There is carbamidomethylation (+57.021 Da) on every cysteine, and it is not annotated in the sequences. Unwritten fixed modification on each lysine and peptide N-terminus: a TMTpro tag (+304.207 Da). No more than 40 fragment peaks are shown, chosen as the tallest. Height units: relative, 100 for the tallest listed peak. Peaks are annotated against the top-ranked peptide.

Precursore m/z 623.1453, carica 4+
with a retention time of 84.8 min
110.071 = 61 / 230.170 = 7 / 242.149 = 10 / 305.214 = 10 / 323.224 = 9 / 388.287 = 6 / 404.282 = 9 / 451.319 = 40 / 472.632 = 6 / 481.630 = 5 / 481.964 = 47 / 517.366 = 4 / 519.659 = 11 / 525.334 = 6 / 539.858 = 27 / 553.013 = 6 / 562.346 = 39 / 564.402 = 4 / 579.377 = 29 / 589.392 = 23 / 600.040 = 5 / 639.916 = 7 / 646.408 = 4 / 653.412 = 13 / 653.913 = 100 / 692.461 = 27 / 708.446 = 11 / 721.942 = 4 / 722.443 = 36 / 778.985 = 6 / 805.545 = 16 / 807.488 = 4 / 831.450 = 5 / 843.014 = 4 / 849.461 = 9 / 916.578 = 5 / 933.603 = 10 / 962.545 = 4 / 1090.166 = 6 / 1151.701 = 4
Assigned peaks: 653.913: b(6)++ | 110.071: imm. H | 481.964: b(7)+++ | 451.319: y(1) | 562.346: b(9)+++ | 722.443: b(7)++ | 579.377: y(2) | 692.461: y(3) | 539.858: b(4)++ | 589.392: b(5)++ | 805.545: y(4) | 519.659: b(8)+++ | 305.214: tag ion | 933.603: y(5) | 242.149: int. IQ | 404.282: b(1) | 778.985: b(8)++ | 916.578: y(5)-NH3 | 600.040: b(10)+++ | 843.014: b(9)++ | 517.366: b(2) | 646.408: b(3)
Hits:
* VIEKVQ[+0.9840]HIQLLQK - very strong, 98%
PTMs: deamidation on Q6; Theoretical neutral mass: 2488.5563 Da; Error: -1.7 ppm; Cleavages seen: 12 of 12; From protein: Fibrinogen alpha chain (FGA, P02671); Residues: 145-157; Species: Homo sapiens; Stretches of unproven order: none

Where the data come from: The analysed material came from Homo sapiens. The protease used was trypsin. Spectra from Orbitrap Exploris 480, fragmentation method HCD.